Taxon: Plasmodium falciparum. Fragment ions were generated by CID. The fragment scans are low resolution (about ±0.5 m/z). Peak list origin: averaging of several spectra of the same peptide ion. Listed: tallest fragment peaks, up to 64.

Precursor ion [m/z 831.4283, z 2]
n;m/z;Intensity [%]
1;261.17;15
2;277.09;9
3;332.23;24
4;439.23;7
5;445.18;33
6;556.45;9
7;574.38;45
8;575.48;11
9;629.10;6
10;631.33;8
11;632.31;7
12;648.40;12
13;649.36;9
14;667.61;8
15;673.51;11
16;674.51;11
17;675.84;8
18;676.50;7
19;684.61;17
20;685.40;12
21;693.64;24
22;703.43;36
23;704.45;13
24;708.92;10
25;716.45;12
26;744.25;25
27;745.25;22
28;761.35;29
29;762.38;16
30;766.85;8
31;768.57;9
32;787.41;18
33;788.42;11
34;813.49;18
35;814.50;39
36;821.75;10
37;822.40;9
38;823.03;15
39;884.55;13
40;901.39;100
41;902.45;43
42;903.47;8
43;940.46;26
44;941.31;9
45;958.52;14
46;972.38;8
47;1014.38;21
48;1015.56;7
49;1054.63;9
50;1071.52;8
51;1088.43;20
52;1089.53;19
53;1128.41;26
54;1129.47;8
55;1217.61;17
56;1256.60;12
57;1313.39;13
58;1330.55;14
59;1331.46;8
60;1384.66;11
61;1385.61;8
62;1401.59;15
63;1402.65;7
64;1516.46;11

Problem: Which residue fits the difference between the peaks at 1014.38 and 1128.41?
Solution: Peak-to-peak difference 114.03; matches asparagine (N), residue mass 114.04.

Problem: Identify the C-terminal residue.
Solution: Lysine, symbol K.

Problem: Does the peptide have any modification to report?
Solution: No, none.

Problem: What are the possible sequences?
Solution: IYEQNINNVELANK
Assignment confidence: confident

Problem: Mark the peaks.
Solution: 261.17 -> y2, 277.09 -> b2, 332.23 -> y3, 445.18 -> y4, 574.38 -> y5, 575.48 -> y5 isotope, 629.10 -> y11^2, 631.33 -> b5-17, 648.40 -> b5, 673.51 -> y6, 744.25 -> b6-17, 761.35 -> b6, 762.38 -> b6 isotope, 787.41 -> y7, 788.42 -> y7 isotope, 822.40 -> prec-18^2, 901.39 -> y8, 902.45 -> y8 isotope, 972.38 -> b8-17, 1014.38 -> y9, 1015.56 -> y9 isotope, 1071.52 -> b9-17, 1088.43 -> b9, 1128.41 -> y10, 1129.47 -> y10 isotope, 1217.61 -> b10, 1256.60 -> y11, 1330.55 -> b11, 1331.46 -> b11 isotope, 1384.66 -> b12-17, 1401.59 -> b12, 1402.65 -> b12 isotope